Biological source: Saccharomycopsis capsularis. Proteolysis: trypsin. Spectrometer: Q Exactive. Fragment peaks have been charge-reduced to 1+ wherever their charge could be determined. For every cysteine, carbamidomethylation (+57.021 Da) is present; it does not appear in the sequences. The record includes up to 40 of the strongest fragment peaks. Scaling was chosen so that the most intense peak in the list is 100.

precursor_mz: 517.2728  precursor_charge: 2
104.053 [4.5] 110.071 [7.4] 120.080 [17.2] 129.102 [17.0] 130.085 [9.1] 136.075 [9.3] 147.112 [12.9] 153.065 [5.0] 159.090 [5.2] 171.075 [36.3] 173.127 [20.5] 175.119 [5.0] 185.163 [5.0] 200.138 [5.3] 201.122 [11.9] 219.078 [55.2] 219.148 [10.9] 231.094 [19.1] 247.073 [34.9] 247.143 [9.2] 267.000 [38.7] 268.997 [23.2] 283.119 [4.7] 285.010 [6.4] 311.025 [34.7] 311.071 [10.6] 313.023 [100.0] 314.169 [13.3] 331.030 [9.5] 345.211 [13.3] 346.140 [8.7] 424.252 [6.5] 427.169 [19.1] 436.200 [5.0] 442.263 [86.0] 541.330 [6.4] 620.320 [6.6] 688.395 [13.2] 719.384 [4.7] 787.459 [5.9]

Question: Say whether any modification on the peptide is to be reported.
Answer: Nope.

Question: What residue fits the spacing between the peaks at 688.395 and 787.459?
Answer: A gap of 99.064 fits valine (V), residue mass 99.068.

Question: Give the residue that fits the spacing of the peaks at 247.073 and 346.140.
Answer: With a residue mass of 99.068, valine (V) matches the gap of 99.067.

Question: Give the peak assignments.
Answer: imm(M) at 104.05, imm(F) at 120.08, y1-H2O at 129.10, y1-NH3 at 130.09, y1 at 147.11, a2 at 219.08, b2 at 247.07, y3 at 345.21, b3 at 346.14, y4-H2O at 424.25, y4 at 442.26, y5 at 541.33, y6 at 688.40, y7 at 787.46

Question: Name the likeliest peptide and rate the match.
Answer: DMVFVPPTK (very high)

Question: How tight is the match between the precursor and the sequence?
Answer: From the calculated m/z, 517.2730, an error of -0.3 ppm follows.

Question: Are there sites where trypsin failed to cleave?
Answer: Missed sites: 0.

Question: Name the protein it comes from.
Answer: Fatty acid desaturase domain-containing protein (DASC09_009400, A0AAV5QGN3, Saccharomycopsis crataegensis), residues 180 to 188.

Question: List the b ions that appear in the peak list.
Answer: b2 and b3.